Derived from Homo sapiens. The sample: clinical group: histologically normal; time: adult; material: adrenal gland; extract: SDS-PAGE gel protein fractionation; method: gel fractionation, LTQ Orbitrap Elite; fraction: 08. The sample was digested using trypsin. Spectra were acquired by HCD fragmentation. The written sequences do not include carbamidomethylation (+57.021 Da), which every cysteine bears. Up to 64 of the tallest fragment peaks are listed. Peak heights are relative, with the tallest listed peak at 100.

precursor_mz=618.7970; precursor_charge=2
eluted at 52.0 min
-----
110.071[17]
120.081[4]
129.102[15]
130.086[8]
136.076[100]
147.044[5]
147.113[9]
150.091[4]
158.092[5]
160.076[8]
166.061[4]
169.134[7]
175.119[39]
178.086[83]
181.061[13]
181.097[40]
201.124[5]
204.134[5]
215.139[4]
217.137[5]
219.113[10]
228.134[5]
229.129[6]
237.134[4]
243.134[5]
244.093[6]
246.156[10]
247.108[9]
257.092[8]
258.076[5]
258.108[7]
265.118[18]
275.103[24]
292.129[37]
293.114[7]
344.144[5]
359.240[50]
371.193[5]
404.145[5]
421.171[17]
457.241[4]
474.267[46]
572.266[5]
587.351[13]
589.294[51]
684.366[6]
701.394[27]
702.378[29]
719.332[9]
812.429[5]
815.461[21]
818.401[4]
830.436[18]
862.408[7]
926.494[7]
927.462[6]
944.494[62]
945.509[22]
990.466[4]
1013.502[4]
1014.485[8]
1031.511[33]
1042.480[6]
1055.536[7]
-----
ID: (ac)-YSNENLDLAR, confident
Chemical formula: C52H81N15O20 | Theoretical neutral mass: 1235.5782 Da | Error: +1.0 ppm | Bond coverage: 9 of 9 | From protein: Lon protease homolog, mitochondrial (LONP1, P36776) | Residues: 473-482 | Protein's organism: Homo sapiens | Measured neutral mass: 1235.579 Da
Annotation: 175.119 y1 +R | 246.156 y2 +A | 359.240 y3 +L | 474.267 y4 +D | 587.351 y5 +L | 701.394 y6 +N | 830.436 y7 +E | 1031.511 y9 +SN | 293.114 b2 +(ac)-YS | 158.092 y1-NH3 | 229.129 y2-NH3 | 457.241 y4-NH3 | 684.366 y6-NH3 | 812.429 y7-H2O | 1013.502 y9-H2O | 1014.485 y9-NH3 | 275.103 b2-H2O | 178.086 a1 | 265.118 a2 | 228.134 internal NL | 244.093 internal NE | 136.076 Imm-Y